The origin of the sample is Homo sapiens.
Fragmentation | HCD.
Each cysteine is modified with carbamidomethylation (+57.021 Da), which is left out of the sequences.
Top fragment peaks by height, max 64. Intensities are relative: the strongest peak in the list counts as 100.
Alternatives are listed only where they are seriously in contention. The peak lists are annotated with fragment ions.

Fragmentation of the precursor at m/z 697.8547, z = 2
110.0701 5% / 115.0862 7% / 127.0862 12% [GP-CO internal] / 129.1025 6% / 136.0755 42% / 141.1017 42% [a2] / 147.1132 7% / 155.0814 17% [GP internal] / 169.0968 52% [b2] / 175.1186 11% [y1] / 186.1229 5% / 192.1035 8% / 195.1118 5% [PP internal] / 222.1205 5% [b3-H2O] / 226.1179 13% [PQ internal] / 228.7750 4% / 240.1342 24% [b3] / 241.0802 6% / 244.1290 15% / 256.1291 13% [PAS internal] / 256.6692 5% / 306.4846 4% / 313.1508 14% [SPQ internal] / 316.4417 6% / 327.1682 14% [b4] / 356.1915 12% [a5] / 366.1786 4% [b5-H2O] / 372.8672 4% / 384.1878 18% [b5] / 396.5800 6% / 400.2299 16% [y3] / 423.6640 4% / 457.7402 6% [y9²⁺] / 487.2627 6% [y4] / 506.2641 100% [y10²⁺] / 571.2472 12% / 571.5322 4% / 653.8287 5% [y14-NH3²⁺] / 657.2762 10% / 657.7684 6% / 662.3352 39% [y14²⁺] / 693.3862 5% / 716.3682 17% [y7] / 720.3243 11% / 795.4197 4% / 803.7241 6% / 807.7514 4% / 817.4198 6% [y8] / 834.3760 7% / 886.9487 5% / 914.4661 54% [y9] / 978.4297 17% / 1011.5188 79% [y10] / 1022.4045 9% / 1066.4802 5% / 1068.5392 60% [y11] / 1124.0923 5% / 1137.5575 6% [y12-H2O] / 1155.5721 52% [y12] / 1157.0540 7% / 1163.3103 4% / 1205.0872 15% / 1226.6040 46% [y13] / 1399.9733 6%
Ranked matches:
1) APASGPPTGTASPQR, 0.99
Mods: none; Precursor mass error: -0.1 ppm; Intensity explained: 73%; Bonds covered: 11 of 14; From protein: A-kinase anchor protein SPHKAP (SPHKAP, Q2M3C7); Organism: Homo sapiens; Neutral mass: 1393.695 Da; Order not shown by the fragments: G9-A11, P13-Q14